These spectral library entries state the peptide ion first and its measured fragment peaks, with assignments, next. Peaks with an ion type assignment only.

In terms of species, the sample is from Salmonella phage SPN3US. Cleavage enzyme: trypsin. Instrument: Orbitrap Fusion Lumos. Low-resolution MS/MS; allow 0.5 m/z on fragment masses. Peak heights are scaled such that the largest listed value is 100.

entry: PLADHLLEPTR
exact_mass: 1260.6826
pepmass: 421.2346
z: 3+
1) 110.20 ... 37% "immonium H"
2) 157.18 ... 8% "y1-H2O"
3) 175.16 ... 36% "y1"
4) 183.20 ... 29% "a2"
5) 199.24 ... 34% "b4 2+"
6) 211.15 ... 9% "b2"
7) 267.69 ... 22% "b5 2+"
8) 324.16 ... 27% "b6 2+"
9) 373.22 ... 55% "y3"
10) 397.24 ... 15% "b4"
11) 433.26 ... 15% "y7 2+"
12) 502.24 ... 27% "y4"
13) 534.24 ... 30% "b5"
14) 615.27 ... 100% "y5"
15) 616.28 ... 13% "y5 13C"
16) 728.32 ... 46% "y6"
Match probability: 0.99